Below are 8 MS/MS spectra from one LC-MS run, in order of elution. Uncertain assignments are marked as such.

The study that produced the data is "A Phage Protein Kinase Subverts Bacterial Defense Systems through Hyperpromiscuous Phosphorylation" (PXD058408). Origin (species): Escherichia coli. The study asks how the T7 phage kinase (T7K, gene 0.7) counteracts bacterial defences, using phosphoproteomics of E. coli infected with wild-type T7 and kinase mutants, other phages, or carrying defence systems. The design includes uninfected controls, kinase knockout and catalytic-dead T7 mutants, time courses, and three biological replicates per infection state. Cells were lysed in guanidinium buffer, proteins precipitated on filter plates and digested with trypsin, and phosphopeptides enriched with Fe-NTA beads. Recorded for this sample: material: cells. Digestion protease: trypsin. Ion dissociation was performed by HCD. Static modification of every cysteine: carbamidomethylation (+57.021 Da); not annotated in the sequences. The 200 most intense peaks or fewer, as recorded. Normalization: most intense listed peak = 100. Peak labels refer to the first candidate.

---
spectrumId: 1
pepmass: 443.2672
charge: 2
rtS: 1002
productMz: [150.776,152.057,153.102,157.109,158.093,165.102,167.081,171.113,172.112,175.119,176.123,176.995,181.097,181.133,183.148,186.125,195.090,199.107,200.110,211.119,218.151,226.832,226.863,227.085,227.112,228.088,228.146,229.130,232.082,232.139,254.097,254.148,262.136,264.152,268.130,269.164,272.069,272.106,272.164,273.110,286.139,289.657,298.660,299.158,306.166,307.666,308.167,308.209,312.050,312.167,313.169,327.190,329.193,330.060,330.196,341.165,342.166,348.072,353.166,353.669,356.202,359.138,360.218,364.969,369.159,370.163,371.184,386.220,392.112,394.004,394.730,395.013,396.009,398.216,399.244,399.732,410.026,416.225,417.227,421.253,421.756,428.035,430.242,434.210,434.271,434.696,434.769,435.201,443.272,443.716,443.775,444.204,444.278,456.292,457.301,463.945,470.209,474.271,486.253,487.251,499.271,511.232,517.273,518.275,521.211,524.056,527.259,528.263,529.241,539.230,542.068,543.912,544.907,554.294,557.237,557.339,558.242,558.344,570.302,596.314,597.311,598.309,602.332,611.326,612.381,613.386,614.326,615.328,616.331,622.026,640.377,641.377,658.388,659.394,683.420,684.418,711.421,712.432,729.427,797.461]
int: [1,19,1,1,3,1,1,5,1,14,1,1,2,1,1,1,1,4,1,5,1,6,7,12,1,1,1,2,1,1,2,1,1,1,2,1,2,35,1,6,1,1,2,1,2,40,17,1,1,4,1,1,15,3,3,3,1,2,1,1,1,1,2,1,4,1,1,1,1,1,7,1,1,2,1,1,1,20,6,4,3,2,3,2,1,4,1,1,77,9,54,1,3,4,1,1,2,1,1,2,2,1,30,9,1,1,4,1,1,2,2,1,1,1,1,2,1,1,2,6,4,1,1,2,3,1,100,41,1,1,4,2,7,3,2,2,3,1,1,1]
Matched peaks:
y1: 175.119
y4: 456.292
y5: 557.339
y6: 658.388
b2: 228.146
b3: 329.193
b4: 430.242
b5^2+: 264.152
b6: 640.377
b7: 711.421
y1-18: 157.109
y1-17: 158.093
y2-17: 229.130
y7-17: 797.461
b2-17: 211.119
b3-17: 312.167
a6: 612.381
a7: 683.420
y1 iso1: 176.123
b3-17 iso1: 313.169
b3 iso1: 330.196
y5 iso1: 558.344
a6 iso1: 613.386
b6 iso1: 641.377
y6 iso1: 659.394
a7 iso1: 684.418
Interpretation: ARTTPIAR, very strong
Chemical formula: C37H68N14O11
Error: +0.7 ppm
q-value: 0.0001
Source protein: Elongation factor G (fusA, P0A6N0)
Precursor neutral mass: 884.520 Da
Order taken from the database: A1-R2

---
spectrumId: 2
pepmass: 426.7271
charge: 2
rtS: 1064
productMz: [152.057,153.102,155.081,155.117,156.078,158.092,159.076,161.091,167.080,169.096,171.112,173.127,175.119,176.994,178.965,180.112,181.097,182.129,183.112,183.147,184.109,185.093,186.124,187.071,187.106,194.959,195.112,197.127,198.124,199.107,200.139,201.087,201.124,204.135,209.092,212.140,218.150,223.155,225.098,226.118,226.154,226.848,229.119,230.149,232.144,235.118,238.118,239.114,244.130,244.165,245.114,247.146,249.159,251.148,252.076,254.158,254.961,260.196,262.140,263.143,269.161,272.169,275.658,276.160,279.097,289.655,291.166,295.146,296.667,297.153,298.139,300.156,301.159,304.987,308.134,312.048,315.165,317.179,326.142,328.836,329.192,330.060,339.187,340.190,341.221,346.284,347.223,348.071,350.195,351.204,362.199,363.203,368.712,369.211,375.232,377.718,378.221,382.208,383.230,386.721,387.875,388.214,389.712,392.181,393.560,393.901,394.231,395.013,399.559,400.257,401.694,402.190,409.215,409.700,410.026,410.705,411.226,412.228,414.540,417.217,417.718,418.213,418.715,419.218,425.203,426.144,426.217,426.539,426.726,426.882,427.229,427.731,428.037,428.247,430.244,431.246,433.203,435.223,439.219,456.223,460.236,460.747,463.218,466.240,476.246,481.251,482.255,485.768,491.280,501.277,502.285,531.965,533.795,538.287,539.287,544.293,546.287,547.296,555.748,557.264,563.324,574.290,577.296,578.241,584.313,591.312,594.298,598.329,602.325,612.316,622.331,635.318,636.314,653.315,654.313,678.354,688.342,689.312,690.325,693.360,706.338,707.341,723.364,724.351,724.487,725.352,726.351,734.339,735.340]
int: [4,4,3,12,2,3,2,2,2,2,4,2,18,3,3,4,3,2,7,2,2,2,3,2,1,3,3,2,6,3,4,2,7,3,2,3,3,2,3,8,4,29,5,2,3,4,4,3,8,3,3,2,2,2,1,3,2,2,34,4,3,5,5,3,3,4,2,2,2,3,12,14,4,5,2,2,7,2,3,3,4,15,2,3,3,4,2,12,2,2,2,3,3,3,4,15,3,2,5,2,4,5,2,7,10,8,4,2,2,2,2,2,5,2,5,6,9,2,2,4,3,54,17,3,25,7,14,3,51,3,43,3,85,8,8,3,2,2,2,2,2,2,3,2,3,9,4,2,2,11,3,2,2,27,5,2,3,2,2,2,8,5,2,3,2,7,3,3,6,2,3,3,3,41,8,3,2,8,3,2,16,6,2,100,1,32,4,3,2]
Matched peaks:
y2: 262.140
y4: 538.287
y5: 653.315
y6: 724.351
b2: 200.139
b3: 315.165
b5: 591.312
b6: 706.338
y2-18: 244.130
y2-17: 245.114
b2-18: 182.129
b2-17: 183.112
b3-18: 297.153
b3-17: 298.139
b4-17: 411.226
b5-17: 574.290
b6-17: 689.312
precursor-17^2+: 418.213
precursor^2+: 426.726
AD-28 internal: 159.076
AD internal: 187.071
DL-28 internal: 201.124
DL internal: 229.119
YD internal: 279.097
ADL internal: 300.156
DLY internal: 392.181
ADLY internal: 463.218
y2 iso1: 263.143
ADL internal iso1: 301.159
b4-17 iso1: 412.228
precursor-17^2+ iso1: 418.715
precursor-17^2+ iso2: 419.218
precursor^2+ iso1: 427.229
precursor^2+ iso2: 427.731
y4 iso1: 539.287
y5 iso1: 654.313
b6 iso1: 707.341
y6 iso1: 725.352
y6 iso2: 726.351
Interpretation: KADLYDK, very strong
Chemical formula: C38H61N9O13
Error: +0.9 ppm
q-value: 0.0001
Source protein: GMP synthase [glutamine-hydrolyzing] (guaA, P64295)
Precursor neutral mass: 851.440 Da
Order taken from the database: L4-Y5

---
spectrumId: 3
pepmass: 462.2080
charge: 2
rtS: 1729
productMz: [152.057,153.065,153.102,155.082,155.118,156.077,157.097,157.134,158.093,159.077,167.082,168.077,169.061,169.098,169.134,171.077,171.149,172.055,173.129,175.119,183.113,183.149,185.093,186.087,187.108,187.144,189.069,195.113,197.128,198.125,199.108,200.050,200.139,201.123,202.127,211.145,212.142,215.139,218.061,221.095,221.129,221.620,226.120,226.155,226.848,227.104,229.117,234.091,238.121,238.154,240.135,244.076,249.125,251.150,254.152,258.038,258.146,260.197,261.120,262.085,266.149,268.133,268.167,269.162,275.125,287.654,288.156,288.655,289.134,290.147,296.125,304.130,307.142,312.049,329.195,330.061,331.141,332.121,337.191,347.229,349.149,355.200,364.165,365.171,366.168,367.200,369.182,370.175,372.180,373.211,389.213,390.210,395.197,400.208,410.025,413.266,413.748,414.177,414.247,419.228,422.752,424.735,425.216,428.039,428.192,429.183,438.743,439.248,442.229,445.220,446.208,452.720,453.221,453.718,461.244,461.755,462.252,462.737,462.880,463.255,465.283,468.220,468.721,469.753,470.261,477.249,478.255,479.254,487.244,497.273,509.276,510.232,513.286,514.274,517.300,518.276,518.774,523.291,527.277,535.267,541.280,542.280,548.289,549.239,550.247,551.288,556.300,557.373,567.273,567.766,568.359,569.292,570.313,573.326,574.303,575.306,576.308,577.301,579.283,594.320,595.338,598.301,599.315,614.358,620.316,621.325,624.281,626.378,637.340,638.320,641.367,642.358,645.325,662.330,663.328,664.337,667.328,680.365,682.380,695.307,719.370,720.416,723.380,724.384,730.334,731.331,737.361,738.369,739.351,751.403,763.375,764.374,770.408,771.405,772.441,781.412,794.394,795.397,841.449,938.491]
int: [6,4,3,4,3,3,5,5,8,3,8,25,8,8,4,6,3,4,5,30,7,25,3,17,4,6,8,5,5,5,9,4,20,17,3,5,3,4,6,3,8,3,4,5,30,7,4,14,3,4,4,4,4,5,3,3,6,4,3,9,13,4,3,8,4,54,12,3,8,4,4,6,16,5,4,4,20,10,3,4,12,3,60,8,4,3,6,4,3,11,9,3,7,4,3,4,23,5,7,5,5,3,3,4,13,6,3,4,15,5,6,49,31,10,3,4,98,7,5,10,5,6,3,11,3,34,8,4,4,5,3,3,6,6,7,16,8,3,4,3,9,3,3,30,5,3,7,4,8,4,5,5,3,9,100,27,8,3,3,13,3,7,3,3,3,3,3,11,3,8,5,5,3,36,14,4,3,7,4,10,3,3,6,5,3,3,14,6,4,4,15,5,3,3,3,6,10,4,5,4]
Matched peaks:
y1: 175.119
y2: 290.147
y3: 389.213
y4: 549.239
y4^2+: 275.125
y5: 662.330
y6: 763.375
b2: 262.085
y1-17: 158.093
b2-18: 244.076
a2: 234.091
y4 iso1: 550.247
y5 iso1: 663.328
y5 iso2: 664.337
y6 iso1: 764.374
Interpretation: CTLCVDR, strong
Chemical formula: C35H62N12O13S2
Error: +1.5 ppm
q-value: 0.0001
Precursor neutral mass: 922.401 Da
Order taken from the database: none
Likely interfering peptide: QGYPIGCK (2+), giving b2 186.087, y2 307.142, b3 349.149, y3 364.165, y4 477.249, y5 574.303, y6 737.361

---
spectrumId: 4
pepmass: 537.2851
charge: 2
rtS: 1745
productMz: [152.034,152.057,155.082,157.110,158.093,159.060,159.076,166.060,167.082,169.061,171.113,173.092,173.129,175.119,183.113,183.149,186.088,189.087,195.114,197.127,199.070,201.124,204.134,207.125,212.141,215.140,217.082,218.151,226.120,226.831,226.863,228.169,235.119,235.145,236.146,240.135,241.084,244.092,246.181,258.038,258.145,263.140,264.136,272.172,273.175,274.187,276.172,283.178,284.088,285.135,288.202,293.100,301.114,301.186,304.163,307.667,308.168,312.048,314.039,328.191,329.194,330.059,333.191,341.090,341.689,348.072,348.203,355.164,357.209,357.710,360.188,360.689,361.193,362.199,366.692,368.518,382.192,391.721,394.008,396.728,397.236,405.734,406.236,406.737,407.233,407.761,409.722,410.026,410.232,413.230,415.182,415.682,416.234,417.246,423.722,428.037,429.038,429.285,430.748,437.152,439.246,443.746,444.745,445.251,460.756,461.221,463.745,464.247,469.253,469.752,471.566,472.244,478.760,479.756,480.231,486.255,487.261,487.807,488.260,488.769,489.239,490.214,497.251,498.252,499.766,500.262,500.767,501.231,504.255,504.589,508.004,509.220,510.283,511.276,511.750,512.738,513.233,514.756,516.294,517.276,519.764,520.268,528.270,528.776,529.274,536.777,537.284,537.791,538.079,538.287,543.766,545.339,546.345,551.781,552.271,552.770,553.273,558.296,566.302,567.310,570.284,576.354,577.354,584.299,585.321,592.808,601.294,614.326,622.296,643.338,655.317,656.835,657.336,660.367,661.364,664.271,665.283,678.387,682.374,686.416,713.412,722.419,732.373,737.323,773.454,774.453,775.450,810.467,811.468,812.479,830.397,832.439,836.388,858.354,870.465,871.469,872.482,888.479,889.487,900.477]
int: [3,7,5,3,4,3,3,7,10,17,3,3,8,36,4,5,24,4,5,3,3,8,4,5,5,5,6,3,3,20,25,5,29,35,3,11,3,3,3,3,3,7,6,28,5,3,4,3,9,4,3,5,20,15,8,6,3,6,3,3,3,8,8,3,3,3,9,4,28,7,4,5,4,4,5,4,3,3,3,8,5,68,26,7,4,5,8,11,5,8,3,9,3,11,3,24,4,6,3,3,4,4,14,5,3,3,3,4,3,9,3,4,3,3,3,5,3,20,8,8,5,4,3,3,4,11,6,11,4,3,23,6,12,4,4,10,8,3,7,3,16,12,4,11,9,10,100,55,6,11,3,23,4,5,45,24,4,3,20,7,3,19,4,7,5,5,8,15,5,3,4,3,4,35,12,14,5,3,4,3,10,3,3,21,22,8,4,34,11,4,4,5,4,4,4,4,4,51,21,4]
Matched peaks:
y1: 175.119
y2: 304.163
y3: 417.246
y4: 545.339
y5: 660.367
y6: 773.454
y7: 888.479
y7^2+: 444.745
b2: 186.088
b3: 301.114
y1-18: 157.110
y5-17: 643.338
y7-18: 870.465
y8-18^2+: 499.766
y8-17^2+: 500.262
b2-17: 169.061
b3-17: 284.088
a2: 158.093
precursor-17^2+: 528.776
precursor^2+: 537.284
DLDK internal: 472.244
DKLE internal: 486.255
y7^2+ iso1: 445.251
y8-17^2+ iso1: 500.767
precursor-17^2+ iso1: 529.274
precursor^2+ iso1: 537.791
y4 iso1: 546.345
y6 iso1: 774.453
y6 iso2: 775.450
y7-18 iso1: 871.469
y7 iso1: 889.487
Interpretation: GQDLDKLER, very strong
Chemical formula: C44H76N14O17
Error: +4.1 ppm
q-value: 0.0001
Precursor neutral mass: 1072.556 Da
Order taken from the database: G1-Q2
Likely interfering peptide: YVPHFKPGK (2+), giving y2 204.134, b2 263.140, y3 301.186, y4 429.285, b4 497.251, y5 576.354, y6 713.412, y7 810.467

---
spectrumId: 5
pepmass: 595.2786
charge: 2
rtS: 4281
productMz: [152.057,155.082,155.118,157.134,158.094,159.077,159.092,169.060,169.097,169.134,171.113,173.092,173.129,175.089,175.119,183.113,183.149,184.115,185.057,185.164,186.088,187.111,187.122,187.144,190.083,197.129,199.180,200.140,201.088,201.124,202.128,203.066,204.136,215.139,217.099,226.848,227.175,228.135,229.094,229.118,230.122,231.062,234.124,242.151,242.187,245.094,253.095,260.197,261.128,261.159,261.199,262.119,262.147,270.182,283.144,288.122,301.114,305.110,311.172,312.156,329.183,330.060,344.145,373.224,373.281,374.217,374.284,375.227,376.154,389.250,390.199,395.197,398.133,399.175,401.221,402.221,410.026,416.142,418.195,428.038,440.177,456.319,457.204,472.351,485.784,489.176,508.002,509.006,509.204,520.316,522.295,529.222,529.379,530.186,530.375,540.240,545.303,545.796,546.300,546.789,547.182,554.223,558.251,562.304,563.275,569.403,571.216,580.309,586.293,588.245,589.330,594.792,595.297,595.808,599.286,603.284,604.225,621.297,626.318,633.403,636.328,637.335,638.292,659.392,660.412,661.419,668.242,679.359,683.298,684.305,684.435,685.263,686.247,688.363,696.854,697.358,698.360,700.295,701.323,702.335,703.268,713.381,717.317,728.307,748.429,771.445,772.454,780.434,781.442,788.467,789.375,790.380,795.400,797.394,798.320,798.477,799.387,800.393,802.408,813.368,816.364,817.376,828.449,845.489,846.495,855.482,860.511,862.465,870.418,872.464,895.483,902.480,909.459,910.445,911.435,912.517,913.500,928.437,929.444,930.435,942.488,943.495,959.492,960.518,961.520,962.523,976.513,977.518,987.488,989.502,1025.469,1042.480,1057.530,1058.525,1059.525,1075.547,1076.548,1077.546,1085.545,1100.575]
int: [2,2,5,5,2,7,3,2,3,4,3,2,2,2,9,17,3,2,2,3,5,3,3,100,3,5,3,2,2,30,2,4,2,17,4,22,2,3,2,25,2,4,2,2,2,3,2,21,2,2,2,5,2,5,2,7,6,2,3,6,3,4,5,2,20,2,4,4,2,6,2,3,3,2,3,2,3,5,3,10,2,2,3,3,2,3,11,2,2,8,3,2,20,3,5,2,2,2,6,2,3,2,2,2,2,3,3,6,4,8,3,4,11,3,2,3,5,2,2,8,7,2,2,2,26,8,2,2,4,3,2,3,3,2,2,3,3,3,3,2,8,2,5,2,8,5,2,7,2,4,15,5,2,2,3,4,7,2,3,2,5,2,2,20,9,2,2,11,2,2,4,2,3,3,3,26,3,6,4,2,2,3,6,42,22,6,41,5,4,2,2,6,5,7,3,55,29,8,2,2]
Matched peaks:
y3: 375.227
y4: 522.295
y5: 636.328
y6: 799.387
y8: 1042.480
b2: 262.119
b4: 554.223
b7: 928.437
y7-18: 910.445
y8-17: 1025.469
b2-17: 245.094
b6-17: 798.320
a2: 234.124
y5 iso1: 637.335
y6 iso1: 800.393
Interpretation: FNEYNFIDK, strong
Chemical formula: C56H76N12O17
Error: -2.1 ppm
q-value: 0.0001
Precursor neutral mass: 1188.543 Da
Order taken from the database: D8-K9
Likely interfering peptide: IDDGQMGVILK (2+), giving b2 229.118, y2 260.197, b3 344.145, y3 373.281, y4 472.351, b5 529.222, y6 660.412, y7 788.467, y8 845.489, b9 929.444, y9 960.518, y10 1075.547

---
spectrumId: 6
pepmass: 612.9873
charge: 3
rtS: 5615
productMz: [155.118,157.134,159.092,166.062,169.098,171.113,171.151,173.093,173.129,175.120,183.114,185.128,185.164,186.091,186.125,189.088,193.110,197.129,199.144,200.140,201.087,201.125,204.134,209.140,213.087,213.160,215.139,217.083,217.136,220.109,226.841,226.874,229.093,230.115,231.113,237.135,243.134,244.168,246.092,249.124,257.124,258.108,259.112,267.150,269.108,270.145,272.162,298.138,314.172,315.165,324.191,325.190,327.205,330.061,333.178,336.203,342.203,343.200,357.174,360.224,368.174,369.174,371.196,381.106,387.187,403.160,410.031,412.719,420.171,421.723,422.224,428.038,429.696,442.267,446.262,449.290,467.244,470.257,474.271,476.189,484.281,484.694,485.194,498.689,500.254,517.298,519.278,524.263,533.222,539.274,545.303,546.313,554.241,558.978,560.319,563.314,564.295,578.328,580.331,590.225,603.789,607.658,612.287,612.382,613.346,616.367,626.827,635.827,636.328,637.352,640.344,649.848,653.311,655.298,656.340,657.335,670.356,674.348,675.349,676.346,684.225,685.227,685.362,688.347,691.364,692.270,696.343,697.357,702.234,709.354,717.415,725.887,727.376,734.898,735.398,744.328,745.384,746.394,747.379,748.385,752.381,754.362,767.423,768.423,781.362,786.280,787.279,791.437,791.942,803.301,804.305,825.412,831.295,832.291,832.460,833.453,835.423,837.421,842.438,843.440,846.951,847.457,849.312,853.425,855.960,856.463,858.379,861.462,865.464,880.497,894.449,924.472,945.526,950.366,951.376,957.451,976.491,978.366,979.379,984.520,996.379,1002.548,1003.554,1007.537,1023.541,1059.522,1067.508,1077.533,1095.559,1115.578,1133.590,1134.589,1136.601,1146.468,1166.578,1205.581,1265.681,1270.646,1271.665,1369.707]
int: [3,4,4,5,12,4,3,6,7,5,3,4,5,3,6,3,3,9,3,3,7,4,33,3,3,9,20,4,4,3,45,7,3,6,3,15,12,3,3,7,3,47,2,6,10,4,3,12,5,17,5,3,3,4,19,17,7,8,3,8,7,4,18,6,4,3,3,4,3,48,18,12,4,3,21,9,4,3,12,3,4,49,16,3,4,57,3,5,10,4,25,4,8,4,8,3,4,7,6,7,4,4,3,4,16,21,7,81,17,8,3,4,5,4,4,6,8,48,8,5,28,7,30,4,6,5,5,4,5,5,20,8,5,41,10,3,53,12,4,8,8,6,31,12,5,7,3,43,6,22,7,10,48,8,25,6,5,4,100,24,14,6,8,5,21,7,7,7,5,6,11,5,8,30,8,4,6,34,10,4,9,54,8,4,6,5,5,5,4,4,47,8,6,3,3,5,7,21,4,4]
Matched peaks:
y4: 484.281
y5: 670.356
y6: 767.423
y7: 880.497
b2: 243.134
b3: 371.196
b6: 744.328
b7: 858.379
b8: 957.451
y14-18^2+: 853.425
b14-17^2+: 837.421
a2: 215.139
a3: 343.200
imm. W: 159.092
y6 iso1: 768.423
Interpretation: LEQQMNNVLPWLHSK, strong
Chemical formula: C82H129N23O23S
Error: +2.6 ppm
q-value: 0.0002
Source protein: Ribosomal RNA large subunit methyltransferase J (rlmJ, P37634)
Precursor neutral mass: 1835.940 Da
Order taken from the database: L1-E2, Q4-N6, L12-K15
Likely interfering peptide: GAEIVVHMGIDTVALEGK (3+), giving y2 204.134, b3 258.108, y3 333.178, y4 446.262, y5 517.298, y6 616.367, y7 717.415, b9 894.449, y9 945.526, y10 1002.548, b10 1007.537, y11 1133.590, y12 1270.646, y13 1369.707

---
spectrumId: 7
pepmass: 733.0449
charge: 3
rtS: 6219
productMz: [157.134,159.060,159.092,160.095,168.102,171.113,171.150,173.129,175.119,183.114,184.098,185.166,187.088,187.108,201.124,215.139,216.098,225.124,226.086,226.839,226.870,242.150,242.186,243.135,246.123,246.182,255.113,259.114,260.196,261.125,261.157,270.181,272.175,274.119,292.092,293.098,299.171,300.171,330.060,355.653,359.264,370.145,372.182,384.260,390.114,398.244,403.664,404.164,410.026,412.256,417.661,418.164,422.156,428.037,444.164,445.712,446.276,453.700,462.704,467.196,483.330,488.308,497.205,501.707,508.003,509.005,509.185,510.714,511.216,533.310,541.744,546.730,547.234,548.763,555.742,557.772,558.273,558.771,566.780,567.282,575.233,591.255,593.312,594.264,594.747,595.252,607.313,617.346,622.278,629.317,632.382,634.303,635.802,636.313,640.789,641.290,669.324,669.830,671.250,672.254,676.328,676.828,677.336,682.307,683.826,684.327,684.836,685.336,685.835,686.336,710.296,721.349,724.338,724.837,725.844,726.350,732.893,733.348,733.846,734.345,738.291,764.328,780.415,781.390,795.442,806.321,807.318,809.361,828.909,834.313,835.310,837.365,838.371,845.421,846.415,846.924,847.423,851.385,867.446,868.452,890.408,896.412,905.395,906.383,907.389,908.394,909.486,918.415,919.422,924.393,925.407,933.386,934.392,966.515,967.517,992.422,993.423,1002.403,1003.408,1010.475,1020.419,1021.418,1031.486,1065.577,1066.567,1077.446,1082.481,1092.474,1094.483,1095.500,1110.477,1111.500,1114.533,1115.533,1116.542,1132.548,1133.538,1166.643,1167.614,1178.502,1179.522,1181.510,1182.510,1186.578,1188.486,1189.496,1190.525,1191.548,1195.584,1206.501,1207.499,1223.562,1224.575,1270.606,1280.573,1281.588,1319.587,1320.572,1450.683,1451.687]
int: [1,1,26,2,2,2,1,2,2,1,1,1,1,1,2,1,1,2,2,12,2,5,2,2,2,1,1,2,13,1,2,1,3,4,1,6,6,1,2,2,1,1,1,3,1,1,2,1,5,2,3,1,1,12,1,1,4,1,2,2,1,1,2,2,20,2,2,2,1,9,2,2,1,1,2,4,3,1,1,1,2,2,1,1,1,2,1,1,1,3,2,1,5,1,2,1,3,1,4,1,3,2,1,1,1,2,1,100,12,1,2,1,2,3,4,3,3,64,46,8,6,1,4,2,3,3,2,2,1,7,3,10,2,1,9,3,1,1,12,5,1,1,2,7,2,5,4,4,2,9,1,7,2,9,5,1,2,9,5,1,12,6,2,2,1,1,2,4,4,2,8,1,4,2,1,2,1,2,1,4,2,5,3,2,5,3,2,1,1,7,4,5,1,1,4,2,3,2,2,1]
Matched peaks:
y2: 246.182
y3: 359.264
y4: 488.308
y5: 617.346
y6: 780.415
y7: 867.446
y8: 966.515
y9: 1065.577
b2: 216.098
b8: 918.415
b10: 1132.548
b10^2+: 566.780
y16-17^2+: 909.486
b10-18: 1114.533
b10-18^2+: 557.772
b11-64: 1167.614
b15-18^2+: 846.415
b10-18^2+ iso1: 558.273
b10-18^2+ iso2: 558.771
b10^2+ iso1: 567.282
b15-18^2+ iso1: 846.924
b15-18^2+ iso2: 847.423
y7 iso1: 868.452
b8 iso1: 919.422
y8 iso1: 967.517
b10-18 iso1: 1115.533
b10-18 iso2: 1116.542
Interpretation: TNM[Oxidation]IHTGFLTVVSYEEIVK, strong
Chemical formula: C99H157N23O31S
Error: -0.4 ppm
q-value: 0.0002
Precursor neutral mass: 2196.113 Da
Order taken from the database: T1-N2, M3-F8, L9-T10, V18-K19

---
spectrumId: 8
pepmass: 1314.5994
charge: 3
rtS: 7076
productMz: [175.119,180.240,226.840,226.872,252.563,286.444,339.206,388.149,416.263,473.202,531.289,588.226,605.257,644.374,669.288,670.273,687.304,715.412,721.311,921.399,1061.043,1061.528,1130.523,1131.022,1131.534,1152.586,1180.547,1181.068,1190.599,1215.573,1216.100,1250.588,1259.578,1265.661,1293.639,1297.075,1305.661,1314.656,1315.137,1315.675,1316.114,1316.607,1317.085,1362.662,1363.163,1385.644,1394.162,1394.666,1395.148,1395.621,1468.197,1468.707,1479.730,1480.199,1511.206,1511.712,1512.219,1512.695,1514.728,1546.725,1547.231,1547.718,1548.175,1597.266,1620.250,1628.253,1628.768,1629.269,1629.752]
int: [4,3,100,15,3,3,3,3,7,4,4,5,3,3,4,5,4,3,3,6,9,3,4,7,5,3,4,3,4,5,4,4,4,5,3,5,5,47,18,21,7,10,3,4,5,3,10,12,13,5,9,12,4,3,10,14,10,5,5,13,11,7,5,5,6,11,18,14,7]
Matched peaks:
y1: 175.119
y4: 416.263
y5: 531.289
y6: 644.374
y7: 715.412
y21^2+: 1130.523
y23^2+: 1215.573
y27^2+: 1394.162
y29^2+: 1511.206
y30^2+: 1546.725
y31^2+: 1628.253
b5: 473.202
b6: 588.226
b7: 687.304
b9: 921.399
y24-17^2+: 1250.588
y27-17^2+: 1385.644
y30-64^2+: 1514.728
b7-18: 669.288
b7-17: 670.273
SNAD internal: 388.149
y21^2+ iso1: 1131.022
y21^2+ iso2: 1131.534
y27^2+ iso1: 1394.666
y29^2+ iso1: 1511.712
y29^2+ iso2: 1512.219
y30^2+ iso1: 1547.231
y31^2+ iso1: 1628.768
y31^2+ iso2: 1629.269
Interpretation: AESNADVYASFGVNSAVMSGGSVEEHEQNM[Oxidation]LALDVAAR, weak; or AESNADVYASFGVNSAVM[Oxidation]SGGSVEEHEQNMLALDVAAR, very weak
Precursor neutral mass: 3940.776 Da